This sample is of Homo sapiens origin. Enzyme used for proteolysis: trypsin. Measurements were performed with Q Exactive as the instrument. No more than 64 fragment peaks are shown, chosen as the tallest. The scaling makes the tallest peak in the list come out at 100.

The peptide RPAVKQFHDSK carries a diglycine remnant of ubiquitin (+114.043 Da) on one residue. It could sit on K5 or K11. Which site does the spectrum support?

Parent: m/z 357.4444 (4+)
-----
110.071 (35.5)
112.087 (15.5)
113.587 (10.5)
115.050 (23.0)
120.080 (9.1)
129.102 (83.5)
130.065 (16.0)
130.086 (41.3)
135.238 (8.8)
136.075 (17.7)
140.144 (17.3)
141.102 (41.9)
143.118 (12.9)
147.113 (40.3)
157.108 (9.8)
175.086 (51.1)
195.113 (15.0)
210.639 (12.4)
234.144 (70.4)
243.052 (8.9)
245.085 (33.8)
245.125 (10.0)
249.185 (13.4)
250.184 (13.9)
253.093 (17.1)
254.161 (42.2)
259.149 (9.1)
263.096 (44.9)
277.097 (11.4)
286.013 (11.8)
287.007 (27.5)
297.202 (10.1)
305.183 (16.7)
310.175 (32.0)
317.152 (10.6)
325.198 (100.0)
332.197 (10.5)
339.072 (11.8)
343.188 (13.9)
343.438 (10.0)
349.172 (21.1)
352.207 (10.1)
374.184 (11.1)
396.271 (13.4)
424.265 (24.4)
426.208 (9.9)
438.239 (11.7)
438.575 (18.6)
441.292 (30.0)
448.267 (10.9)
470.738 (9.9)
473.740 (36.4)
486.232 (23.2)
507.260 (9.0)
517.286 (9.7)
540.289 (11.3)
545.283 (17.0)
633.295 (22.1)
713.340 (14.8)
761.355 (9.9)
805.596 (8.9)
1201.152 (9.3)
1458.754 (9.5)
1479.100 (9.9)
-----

K5 fits y1 at 147.113, y3(2+) at 175.086 and y2 at 234.144; the alternative, K11, fails to. It sits on K5: RPAVK(+114.04)QFHDSK.

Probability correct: 0.99
Ions assigned: b3 at 325.198; y1-H2O at 129.102; y2 at 234.144; y3(2+) at 175.086; b2 at 254.161; y1-NH3 at 130.086; y1 at 147.113; Imm-H at 110.071; b4 at 424.265; y4 at 486.232; y5 at 633.295; y3 at 349.172; Imm-R-NH3 at 112.087; a4 at 396.271; y5(2+) at 317.152; a3 at 297.202; y6 at 761.355; Imm-F at 120.080